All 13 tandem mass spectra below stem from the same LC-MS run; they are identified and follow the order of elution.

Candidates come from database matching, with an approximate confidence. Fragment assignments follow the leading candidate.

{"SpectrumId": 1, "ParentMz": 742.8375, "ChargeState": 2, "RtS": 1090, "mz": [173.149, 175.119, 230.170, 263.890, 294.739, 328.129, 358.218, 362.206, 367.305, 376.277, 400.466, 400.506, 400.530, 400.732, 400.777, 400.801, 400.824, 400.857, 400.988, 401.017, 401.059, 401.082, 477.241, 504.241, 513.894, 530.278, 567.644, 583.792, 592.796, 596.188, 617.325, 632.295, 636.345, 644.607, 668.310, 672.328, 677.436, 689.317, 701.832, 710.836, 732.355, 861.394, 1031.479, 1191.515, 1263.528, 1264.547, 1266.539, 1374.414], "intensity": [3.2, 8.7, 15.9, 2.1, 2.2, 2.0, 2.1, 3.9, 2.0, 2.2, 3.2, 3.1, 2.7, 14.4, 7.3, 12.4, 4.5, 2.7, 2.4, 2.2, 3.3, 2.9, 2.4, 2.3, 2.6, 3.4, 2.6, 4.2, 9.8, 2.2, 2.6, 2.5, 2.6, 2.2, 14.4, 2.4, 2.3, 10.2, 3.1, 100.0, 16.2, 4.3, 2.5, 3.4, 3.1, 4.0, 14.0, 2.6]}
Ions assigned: 175.119 -> y1, 477.241 -> y4, 504.241 -> b3, 617.325 -> b4, 732.355 -> b5, 861.394 -> b6, 689.317 -> y6-64, 1031.479 -> y10-64, 362.206 -> a1, 710.836 -> parent-64^2, 230.170 -> whole tag
Top hit: (+229.16)-C(+57.02)GGIDEM(+15.99)QSSR - 0.90
Modifications: a TMT 6/10/11-plex tag on the N-terminus, carbamidomethylation on C1 and oxidation on M7
Matched intensity: 52%
Bond coverage: 6 of 10
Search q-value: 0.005

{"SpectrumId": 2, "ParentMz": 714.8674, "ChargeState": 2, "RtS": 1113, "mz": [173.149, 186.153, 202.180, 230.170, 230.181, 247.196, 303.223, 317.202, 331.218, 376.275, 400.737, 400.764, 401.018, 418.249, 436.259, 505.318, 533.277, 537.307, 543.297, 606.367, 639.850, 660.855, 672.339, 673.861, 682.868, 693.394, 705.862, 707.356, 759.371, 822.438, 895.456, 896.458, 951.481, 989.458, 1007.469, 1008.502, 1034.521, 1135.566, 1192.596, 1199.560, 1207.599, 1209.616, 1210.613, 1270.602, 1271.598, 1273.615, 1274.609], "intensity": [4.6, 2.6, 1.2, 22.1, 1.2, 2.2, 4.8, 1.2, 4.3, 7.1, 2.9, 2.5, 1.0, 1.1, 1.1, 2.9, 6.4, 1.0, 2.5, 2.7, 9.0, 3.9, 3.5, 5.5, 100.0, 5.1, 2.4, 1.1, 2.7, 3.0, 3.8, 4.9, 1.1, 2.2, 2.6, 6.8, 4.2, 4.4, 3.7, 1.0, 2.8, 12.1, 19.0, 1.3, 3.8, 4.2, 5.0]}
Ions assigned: 376.275 -> y1, 505.318 -> y2, 606.367 -> y3, 693.394 -> y4, 822.438 -> y5, 951.481 -> y6, 331.218 -> b1, 1034.521 -> y7-64, 543.297 -> b3-64, 672.339 -> b4-64, 759.371 -> b5-64, 989.458 -> b7-64, 303.223 -> a1, 682.868 -> parent-64^2, 705.862 -> parent-18^2, 230.170 -> whole tag
Top hit: (+229.16)-TM(+15.99)EESTEK(+229.16) - 0.90
Modifications: a TMT 6/10/11-plex tag on the N-terminus, oxidation on M2 and a TMT 6/10/11-plex tag on K8
Matched intensity: 58%
Bond coverage: 7 of 7
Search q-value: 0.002

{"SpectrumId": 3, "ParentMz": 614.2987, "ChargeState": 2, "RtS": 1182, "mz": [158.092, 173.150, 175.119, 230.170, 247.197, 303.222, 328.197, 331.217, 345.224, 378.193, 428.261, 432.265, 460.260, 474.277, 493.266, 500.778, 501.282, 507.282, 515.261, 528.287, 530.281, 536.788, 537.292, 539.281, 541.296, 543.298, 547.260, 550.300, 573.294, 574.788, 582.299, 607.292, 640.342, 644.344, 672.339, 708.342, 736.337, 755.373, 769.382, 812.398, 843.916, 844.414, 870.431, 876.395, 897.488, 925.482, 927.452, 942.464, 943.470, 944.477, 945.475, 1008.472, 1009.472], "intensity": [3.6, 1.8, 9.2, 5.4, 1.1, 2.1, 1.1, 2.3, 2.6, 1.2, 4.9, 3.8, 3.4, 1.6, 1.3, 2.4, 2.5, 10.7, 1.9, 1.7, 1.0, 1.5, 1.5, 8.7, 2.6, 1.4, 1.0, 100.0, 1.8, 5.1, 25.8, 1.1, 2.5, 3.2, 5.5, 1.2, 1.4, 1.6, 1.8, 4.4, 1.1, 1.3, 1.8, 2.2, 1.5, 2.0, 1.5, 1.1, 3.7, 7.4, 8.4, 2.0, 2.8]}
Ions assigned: 175.119 -> y1, 345.224 -> y3, 331.217 -> b1, 460.260 -> b2, 607.292 -> b3, 736.337 -> b4, 158.092 -> y1-17, 328.197 -> y3-17, 428.261 -> y4-64, 543.298 -> b3-64, 672.339 -> b4-64, 876.395 -> b6-64, 303.222 -> a1, 432.265 -> a2, 708.342 -> a4, 582.299 -> parent-64^2, 230.170 -> whole tag
Top hit: (+229.16)-TEM(+15.99)EM(+15.99)GLR - 0.90
Modifications: a TMT 6/10/11-plex tag on the N-terminus, oxidation on M3 and oxidation on M5
Matched intensity: 28%
Bond coverage: 6 of 7
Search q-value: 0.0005

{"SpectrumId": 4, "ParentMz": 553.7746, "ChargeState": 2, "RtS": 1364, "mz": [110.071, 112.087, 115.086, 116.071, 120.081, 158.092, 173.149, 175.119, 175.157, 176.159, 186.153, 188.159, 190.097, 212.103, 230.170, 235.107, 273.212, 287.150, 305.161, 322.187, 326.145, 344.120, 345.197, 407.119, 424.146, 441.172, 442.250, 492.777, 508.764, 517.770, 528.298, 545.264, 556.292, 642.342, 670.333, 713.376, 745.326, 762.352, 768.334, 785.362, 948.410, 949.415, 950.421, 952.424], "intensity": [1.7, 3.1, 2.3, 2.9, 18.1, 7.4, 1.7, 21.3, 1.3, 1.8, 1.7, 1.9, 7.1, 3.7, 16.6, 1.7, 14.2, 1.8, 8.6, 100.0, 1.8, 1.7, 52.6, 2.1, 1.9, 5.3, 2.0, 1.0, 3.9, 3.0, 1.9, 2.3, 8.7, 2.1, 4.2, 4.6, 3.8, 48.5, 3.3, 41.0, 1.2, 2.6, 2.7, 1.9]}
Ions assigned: 175.119 -> y1, 322.187 -> y2, 762.352 -> y6, 345.197 -> b1, 442.250 -> b2, 556.292 -> b3, 670.333 -> b4, 785.362 -> b5, 158.092 -> y1-17, 305.161 -> y2-17, 745.326 -> y6-17, 768.334 -> b5-17, 528.298 -> a3, 642.342 -> a4, 545.264 -> parent-17^2, 212.103 -> int(PN), 326.145 -> int(PNN), 344.120 -> int(NND), 441.172 -> int(PNND), 112.087 -> imm. R-17, 120.081 -> imm. F, 230.170 -> whole tag
Top hit: (+229.16)-DPNNDFR - 0.99
Modifications: a TMT 6/10/11-plex tag on the N-terminus
Matched intensity: 85%
Bond coverage: 6 of 6
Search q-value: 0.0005

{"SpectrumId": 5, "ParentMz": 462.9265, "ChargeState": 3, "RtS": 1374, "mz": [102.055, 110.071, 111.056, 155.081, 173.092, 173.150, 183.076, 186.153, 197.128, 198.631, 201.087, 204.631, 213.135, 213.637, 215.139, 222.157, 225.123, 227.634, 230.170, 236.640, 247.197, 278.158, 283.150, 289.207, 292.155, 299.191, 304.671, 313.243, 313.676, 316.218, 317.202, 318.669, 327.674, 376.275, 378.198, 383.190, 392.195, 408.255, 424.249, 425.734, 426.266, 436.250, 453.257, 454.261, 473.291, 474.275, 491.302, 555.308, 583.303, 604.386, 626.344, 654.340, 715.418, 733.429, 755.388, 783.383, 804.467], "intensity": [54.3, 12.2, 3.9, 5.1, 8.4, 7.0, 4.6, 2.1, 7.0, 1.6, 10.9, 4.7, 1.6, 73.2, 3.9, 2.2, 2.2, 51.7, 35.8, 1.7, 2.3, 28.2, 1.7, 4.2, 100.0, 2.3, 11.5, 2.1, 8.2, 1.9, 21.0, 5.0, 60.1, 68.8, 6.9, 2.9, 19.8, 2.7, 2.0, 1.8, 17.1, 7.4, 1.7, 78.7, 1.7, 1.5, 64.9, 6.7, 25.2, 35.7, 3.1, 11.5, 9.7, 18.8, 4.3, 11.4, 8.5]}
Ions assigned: 376.275 -> y1, 491.302 -> y2, 604.386 -> y3, 733.429 -> y4, 804.467 -> y5, 317.202 -> b1, 454.261 -> b2, 227.634 -> b2^2, 583.303 -> b3, 292.155 -> b3^2, 654.340 -> b4, 327.674 -> b4^2, 783.383 -> b5, 392.195 -> b5^2, 473.291 -> y2-18, 474.275 -> y2-17, 715.418 -> y4-18, 436.250 -> b2-18, 283.150 -> b3-18^2, 318.669 -> b4-18^2, 383.190 -> b5-18^2, 289.207 -> a1, 426.266 -> a2, 555.308 -> a3, 626.344 -> a4, 755.388 -> a5, 173.092 -> int(EA-28), 183.076 -> int(EA-18), 201.087 -> int(EA), 102.055 -> imm. E, 110.071 -> imm. H, 230.170 -> whole tag
Top hit: (+229.16)-SHEAELDK(+229.16) - 0.99
Modifications: a TMT 6/10/11-plex tag on the N-terminus and a TMT 6/10/11-plex tag on K8
Matched intensity: 80%
Bond coverage: 7 of 7
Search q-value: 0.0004

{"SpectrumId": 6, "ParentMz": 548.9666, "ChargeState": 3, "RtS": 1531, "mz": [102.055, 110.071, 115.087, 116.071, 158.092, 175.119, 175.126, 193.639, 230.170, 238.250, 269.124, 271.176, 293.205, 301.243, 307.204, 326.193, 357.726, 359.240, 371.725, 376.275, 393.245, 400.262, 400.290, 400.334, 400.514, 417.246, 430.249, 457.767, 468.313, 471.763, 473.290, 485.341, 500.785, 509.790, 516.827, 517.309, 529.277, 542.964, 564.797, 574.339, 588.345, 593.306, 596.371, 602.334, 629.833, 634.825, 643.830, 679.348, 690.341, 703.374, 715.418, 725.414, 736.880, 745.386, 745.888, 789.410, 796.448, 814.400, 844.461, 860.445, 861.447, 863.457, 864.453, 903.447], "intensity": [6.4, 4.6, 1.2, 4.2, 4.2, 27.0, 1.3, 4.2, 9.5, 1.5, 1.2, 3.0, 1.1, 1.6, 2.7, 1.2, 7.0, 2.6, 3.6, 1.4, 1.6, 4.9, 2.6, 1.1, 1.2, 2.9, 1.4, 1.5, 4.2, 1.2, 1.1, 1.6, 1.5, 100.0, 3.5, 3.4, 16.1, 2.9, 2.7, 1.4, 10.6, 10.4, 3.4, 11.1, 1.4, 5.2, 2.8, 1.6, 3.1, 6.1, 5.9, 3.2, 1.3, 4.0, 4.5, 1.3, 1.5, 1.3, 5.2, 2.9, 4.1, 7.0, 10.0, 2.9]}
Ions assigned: 175.119 -> y1, 359.240 -> y3, 517.309 -> y5, 588.345 -> y6, 703.374 -> y7, 903.447 -> y9, 193.639 -> b1^2, 485.341 -> b2, 307.204 -> b3^2, 371.725 -> b4^2, 471.763 -> b6^2, 529.277 -> b7^2, 564.797 -> b8^2, 593.306 -> b9^2, 643.830 -> b10^2, 679.348 -> b11^2, 158.092 -> y1-17, 271.176 -> y2-17, 814.400 -> y8-18, 468.313 -> b2-17, 596.371 -> b3-17, 725.414 -> b4-17, 796.448 -> b5-17, 634.825 -> b10-18^2, 542.964 -> parent-18^3, 102.055 -> imm. E, 230.170 -> whole tag
Top hit: (+229.16)-RVQEAEDAGTALR - 0.99
Modifications: a TMT 6/10/11-plex tag on the N-terminus
Matched intensity: 40%
Bond coverage: 11 of 12
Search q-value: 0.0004

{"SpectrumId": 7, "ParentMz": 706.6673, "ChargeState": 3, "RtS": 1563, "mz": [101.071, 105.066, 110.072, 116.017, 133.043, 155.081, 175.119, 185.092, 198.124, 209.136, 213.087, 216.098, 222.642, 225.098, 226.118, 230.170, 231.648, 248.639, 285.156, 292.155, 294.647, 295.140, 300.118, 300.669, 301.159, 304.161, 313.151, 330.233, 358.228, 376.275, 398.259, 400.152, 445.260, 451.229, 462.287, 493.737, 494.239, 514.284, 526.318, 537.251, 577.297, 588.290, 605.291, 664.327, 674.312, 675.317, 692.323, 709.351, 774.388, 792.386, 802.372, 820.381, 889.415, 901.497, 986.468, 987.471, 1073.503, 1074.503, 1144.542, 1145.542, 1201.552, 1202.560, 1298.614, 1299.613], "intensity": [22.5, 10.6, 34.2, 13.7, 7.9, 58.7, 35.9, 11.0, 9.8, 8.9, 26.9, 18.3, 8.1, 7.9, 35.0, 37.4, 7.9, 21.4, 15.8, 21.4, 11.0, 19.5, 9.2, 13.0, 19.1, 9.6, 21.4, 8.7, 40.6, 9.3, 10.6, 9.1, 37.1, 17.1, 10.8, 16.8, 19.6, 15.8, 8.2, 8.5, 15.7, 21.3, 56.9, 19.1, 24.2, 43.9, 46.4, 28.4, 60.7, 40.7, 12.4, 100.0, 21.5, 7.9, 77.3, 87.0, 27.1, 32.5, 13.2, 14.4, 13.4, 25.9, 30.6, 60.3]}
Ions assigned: 175.119 -> y1, 304.161 -> y2, 451.229 -> y3, 226.118 -> y3^2, 588.290 -> y4, 294.647 -> y4^2, 675.317 -> y5, 774.388 -> y6, 889.415 -> y7, 986.468 -> y8, 493.737 -> y8^2, 1073.503 -> y9, 537.251 -> y9^2, 1144.542 -> y10, 1201.552 -> y11, 1298.614 -> y12, 358.228 -> b1, 445.260 -> b2, 605.291 -> b3, 692.323 -> b4, 820.381 -> b5, 674.312 -> b4-18, 802.372 -> b5-18, 330.233 -> a1, 577.297 -> a3, 664.327 -> a4, 792.386 -> a5, 155.081 -> int(PG), 185.092 -> int(SP), 213.087 -> int(PD), 216.098 -> int(SQ), 225.098 -> int(SH), 295.140 -> int(SQP-18), 300.118 -> int(SPD), 313.151 -> int(SQP), 101.071 -> imm. Q, 110.072 -> imm. H, 133.043 -> imm. C(cam), 230.170 -> whole tag, 494.239 -> y8^2 isotope, 987.471 -> y8 isotope, 1074.503 -> y9 isotope, 1145.542 -> y10 isotope
Top hit: (+229.16)-QSC(+57.02)SQPGASPDVSHFER - 0.99
Modifications: a TMT 6/10/11-plex tag on the N-terminus and carbamidomethylation on C3
Matched intensity: 79%
Bond coverage: 16 of 16
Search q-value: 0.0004

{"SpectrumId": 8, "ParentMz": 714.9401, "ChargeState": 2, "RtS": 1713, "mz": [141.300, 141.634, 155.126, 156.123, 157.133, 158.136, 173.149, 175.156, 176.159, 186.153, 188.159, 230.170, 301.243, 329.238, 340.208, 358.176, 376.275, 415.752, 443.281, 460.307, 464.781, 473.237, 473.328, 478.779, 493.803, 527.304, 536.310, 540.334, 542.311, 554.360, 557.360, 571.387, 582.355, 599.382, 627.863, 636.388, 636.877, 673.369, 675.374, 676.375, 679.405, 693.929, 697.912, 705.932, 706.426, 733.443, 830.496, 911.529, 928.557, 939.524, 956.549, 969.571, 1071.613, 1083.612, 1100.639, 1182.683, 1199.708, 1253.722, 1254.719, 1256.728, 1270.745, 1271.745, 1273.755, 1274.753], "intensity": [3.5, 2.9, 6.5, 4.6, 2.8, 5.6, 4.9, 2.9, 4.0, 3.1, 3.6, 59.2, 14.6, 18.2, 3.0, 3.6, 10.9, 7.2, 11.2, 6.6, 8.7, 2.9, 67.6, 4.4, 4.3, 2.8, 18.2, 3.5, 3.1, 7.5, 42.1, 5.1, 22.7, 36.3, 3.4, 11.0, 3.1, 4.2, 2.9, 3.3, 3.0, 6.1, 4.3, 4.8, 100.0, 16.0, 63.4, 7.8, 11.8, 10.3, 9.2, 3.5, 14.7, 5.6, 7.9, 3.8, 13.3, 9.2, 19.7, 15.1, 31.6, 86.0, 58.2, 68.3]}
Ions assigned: 376.275 -> y1, 473.328 -> y2, 636.388 -> y3, 733.443 -> y4, 830.496 -> y5, 415.752 -> y5^2, 493.803 -> y6^2, 1100.639 -> y7, 329.238 -> b1, 443.281 -> b2, 599.382 -> b3, 956.549 -> b6, 478.779 -> b6^2, 527.304 -> b7^2, 969.571 -> y6-17, 1083.612 -> y7-17, 542.311 -> y7-17^2, 582.355 -> b3-17, 679.405 -> b4-17, 340.208 -> b4-17^2, 939.524 -> b6-17, 301.243 -> a1, 571.387 -> a3, 928.557 -> a6, 705.932 -> parent-18^2, 706.426 -> parent-17^2, 358.176 -> int(PPY), 230.170 -> whole tag
Top hit: (+229.16)-VNRPPYPK(+229.16) - 0.99
Modifications: a TMT 6/10/11-plex tag on the N-terminus and a TMT 6/10/11-plex tag on K8
Matched intensity: 52%
Bond coverage: 7 of 7
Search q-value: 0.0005

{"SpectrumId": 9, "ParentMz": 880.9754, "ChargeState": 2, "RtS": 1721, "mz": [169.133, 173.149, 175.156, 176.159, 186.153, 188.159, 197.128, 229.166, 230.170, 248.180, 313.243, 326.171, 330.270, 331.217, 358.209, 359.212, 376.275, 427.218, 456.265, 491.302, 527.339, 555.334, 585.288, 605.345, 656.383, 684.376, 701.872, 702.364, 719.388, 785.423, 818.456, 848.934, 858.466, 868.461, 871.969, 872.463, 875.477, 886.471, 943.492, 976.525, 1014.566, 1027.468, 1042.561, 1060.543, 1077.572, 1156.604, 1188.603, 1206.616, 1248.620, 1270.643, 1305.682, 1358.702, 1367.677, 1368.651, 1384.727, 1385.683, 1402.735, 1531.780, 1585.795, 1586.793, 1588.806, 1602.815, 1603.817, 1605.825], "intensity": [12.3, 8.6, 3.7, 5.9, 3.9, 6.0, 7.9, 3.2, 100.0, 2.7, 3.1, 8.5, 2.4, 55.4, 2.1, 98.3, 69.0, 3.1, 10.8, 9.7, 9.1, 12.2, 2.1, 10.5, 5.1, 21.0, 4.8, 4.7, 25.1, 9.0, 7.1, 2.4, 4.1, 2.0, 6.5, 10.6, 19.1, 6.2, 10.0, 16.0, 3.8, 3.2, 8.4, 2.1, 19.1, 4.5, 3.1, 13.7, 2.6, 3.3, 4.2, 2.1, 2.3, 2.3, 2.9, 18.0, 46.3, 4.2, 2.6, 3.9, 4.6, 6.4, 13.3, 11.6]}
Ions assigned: 376.275 -> y1, 491.302 -> y2, 605.345 -> y3, 719.388 -> y4, 818.456 -> y5, 875.477 -> y6, 976.525 -> y7, 1077.572 -> y8, 1206.616 -> y9, 1305.682 -> y10, 1402.735 -> y11, 701.872 -> y11^2, 359.212 -> b1, 456.265 -> b2, 555.334 -> b3, 684.376 -> b4, 785.423 -> b5, 886.471 -> b6, 943.492 -> b7, 1042.561 -> b8, 1156.604 -> b9, 1270.643 -> b10, 1385.683 -> b11, 702.364 -> y4-17, 1060.543 -> y8-17, 1188.603 -> y9-18, 1384.727 -> y11-18, 868.461 -> b6-18, 1368.651 -> b11-17, 331.217 -> a1, 527.339 -> a3, 656.383 -> a4, 1014.566 -> a8, 871.969 -> parent-18^2, 872.463 -> parent-17^2, 169.133 -> int(PV-28), 197.128 -> int(PV), 326.171 -> int(PVE), 427.218 -> int(PVET), 585.288 -> int(PVETTG), 230.170 -> whole tag
Top hit: (+229.16)-EPVETTGVNNDK(+229.16) - 0.99
Modifications: a TMT 6/10/11-plex tag on the N-terminus and a TMT 6/10/11-plex tag on K12
Matched intensity: 87%
Bond coverage: 11 of 11
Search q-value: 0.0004

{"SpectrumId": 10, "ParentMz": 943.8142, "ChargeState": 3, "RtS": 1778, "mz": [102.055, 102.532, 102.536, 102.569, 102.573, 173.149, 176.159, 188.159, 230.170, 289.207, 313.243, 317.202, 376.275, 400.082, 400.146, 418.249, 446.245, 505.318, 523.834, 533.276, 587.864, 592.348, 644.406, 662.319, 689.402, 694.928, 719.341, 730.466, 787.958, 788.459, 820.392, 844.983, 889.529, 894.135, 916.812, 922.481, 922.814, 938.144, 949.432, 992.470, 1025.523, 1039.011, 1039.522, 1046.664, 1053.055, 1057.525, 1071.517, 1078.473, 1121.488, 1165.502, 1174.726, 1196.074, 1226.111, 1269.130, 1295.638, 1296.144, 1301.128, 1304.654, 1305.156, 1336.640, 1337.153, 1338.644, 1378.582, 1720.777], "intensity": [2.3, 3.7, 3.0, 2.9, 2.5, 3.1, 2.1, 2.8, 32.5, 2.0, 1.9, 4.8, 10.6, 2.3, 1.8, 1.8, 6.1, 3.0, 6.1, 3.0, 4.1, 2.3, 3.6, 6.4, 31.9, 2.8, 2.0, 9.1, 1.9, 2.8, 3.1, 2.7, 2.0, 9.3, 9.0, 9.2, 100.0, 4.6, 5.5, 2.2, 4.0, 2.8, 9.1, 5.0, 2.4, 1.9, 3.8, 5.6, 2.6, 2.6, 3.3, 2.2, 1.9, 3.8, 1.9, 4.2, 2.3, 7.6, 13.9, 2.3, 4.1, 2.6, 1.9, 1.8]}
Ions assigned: 376.275 -> y1, 505.318 -> y2, 592.348 -> y3, 689.402 -> y4, 1046.664 -> y5, 523.834 -> y5^2, 1174.726 -> y6, 587.864 -> y6^2, 644.406 -> y7^2, 694.928 -> y8^2, 317.202 -> b1, 446.245 -> b2, 533.276 -> b3, 662.319 -> b4, 719.341 -> b5, 820.392 -> b6, 949.432 -> b7, 1078.473 -> b8, 1165.502 -> b9, 289.207 -> a1, 418.249 -> a2, 922.481 -> parent-64^3, 938.144 -> parent-17^3, 102.055 -> imm. E, 230.170 -> whole tag
Top hit: (+229.16)-SESEGTEESM(+15.99)ETLQK(+229.16)PSEK(+229.16) - 0.99
Modifications: a TMT 6/10/11-plex tag on the N-terminus, oxidation on M10, a TMT 6/10/11-plex tag on K15 and a TMT 6/10/11-plex tag on K19
Matched intensity: 40%
Bond coverage: 17 of 18
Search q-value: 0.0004

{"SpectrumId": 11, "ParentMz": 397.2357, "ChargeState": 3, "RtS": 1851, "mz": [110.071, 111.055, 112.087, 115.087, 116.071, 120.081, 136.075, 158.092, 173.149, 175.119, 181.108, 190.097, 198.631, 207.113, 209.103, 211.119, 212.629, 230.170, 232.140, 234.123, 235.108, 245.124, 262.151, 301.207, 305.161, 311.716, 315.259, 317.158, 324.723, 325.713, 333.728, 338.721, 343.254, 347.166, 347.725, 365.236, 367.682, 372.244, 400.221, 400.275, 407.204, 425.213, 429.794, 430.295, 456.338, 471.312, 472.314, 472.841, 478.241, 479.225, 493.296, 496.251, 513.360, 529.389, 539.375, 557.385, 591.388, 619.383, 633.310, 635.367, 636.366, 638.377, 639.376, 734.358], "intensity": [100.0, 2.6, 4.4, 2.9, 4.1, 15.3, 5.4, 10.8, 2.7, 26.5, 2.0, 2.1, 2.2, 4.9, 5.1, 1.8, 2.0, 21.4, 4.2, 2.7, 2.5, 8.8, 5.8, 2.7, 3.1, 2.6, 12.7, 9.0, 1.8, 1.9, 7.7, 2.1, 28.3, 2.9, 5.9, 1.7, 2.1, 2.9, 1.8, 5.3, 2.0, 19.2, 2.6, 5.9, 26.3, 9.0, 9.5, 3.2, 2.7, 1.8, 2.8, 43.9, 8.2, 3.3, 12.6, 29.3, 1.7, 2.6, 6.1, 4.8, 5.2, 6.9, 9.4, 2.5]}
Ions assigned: 175.119 -> y1, 262.151 -> y2, 425.213 -> y3, 496.251 -> y4, 633.310 -> y5, 317.158 -> y5^2, 734.358 -> y6, 367.682 -> y6^2, 343.254 -> b1, 456.338 -> b2, 557.385 -> b3, 347.725 -> b4^2, 158.092 -> y1-17, 245.124 -> y2-17, 407.204 -> y3-18, 478.241 -> y4-18, 479.225 -> y4-17, 539.375 -> b3-18, 338.721 -> b4-18^2, 315.259 -> a1, 529.389 -> a3, 181.108 -> int(HA-28), 207.113 -> int(AY-28), 209.103 -> int(HA), 235.108 -> int(AY), 110.071 -> imm. H, 112.087 -> imm. R-17, 136.075 -> imm. Y, 230.170 -> whole tag
Top hit: (+229.16)-ILTHAYSR - 0.99
Modifications: a TMT 6/10/11-plex tag on the N-terminus
Matched intensity: 73%
Bond coverage: 7 of 7
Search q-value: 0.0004

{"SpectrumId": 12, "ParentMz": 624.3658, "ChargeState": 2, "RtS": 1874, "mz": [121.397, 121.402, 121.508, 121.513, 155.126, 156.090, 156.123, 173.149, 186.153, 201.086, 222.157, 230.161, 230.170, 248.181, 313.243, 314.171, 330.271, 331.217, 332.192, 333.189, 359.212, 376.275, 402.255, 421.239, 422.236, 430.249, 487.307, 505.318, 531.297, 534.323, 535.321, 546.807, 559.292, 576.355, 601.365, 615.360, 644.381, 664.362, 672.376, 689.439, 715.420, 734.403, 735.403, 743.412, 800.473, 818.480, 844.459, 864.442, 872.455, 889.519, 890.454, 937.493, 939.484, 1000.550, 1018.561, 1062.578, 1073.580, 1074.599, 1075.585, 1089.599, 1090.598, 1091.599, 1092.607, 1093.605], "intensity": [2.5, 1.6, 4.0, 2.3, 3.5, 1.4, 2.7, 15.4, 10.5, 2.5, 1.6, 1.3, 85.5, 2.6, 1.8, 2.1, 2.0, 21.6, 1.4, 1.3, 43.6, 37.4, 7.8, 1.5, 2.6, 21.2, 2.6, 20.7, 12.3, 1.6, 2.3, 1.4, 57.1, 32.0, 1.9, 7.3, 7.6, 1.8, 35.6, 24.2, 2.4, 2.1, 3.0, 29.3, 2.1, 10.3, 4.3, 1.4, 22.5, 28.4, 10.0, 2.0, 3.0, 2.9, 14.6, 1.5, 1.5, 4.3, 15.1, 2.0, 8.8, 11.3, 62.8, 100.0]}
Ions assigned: 376.275 -> y1, 505.318 -> y2, 576.355 -> y3, 689.439 -> y4, 818.480 -> y5, 889.519 -> y6, 359.212 -> b1, 430.249 -> b2, 559.292 -> b3, 672.376 -> b4, 743.412 -> b5, 872.455 -> b6, 487.307 -> y2-18, 800.473 -> y5-18, 331.217 -> a1, 402.255 -> a2, 531.297 -> a3, 644.381 -> a4, 715.420 -> a5, 844.459 -> a6, 615.360 -> parent-18^2, 201.086 -> int(AE), 314.171 -> int(AEL), 230.170 -> whole tag
Top hit: (+229.16)-EAELAEK(+229.16) - 0.99
Modifications: a TMT 6/10/11-plex tag on the N-terminus and a TMT 6/10/11-plex tag on K7
Matched intensity: 62%
Bond coverage: 6 of 6
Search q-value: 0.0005

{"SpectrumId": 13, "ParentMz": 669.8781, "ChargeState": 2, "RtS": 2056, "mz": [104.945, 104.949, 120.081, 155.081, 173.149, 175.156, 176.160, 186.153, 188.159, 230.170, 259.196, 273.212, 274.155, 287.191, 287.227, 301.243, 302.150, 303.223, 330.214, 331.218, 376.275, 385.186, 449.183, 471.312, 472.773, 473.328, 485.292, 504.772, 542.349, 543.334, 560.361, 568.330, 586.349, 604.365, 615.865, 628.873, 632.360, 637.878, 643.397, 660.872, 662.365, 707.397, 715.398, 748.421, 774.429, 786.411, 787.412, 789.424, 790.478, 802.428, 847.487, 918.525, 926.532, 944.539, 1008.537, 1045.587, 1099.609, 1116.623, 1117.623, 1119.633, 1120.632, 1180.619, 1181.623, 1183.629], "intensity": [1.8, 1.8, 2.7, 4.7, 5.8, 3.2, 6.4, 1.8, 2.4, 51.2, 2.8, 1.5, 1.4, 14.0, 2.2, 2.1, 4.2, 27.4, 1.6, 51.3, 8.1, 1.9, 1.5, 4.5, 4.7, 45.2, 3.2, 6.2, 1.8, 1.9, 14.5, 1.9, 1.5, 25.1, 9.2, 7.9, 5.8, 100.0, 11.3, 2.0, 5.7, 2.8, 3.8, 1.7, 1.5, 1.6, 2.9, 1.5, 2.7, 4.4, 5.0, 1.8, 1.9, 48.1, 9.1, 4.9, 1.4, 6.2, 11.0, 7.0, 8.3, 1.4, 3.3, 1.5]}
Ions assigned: 376.275 -> y1, 473.328 -> y2, 560.361 -> y3, 707.397 -> y4, 1008.537 -> y7, 504.772 -> y7^2, 331.218 -> b1, 485.292 -> b3, 632.360 -> b4, 542.349 -> y3-18, 543.334 -> y3-17, 643.397 -> y4-64, 847.487 -> y6-64, 944.539 -> y7-64, 472.773 -> y7-64^2, 715.398 -> b5-64, 802.428 -> b6-64, 303.223 -> a1, 604.365 -> a4, 637.878 -> parent-64^2, 660.872 -> parent-18^2, 302.150 -> int(PGF), 449.183 -> int(PGFM(+15.99)), 120.081 -> imm. F, 230.170 -> whole tag
Top hit: (+229.16)-TPGFM(+15.99)SPK(+229.16) - 0.99
Modifications: a TMT 6/10/11-plex tag on the N-terminus, oxidation on M5 and a TMT 6/10/11-plex tag on K8
Matched intensity: 75%
Bond coverage: 6 of 7
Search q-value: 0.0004

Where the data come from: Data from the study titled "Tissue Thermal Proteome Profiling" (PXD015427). This sample is of Rattus norvegicus origin. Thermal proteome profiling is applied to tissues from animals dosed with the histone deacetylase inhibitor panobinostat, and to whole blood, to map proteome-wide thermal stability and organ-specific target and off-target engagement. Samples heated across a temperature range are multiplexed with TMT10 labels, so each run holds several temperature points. The digesting enzyme was trypsin. MS/MS on Q Exactive, fragmentation by HCD.